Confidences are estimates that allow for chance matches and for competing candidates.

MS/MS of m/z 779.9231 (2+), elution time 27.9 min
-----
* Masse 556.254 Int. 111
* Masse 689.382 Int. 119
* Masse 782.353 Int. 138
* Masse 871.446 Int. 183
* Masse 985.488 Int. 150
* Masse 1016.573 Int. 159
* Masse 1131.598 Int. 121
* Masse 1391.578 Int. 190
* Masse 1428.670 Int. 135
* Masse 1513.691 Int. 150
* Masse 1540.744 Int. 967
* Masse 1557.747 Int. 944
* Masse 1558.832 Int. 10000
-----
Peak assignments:
y7: 689.38
y10 +DIV: 1016.57
y11 +D: 1131.60
Suggested sequence: KADIDDIVLVGGSTR
Certainty: 0.60

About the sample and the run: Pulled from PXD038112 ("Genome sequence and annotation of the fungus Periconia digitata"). Species sampled: Periconia digitata. The digesting enzyme was trypsin. The instrument was timsTOF Pro.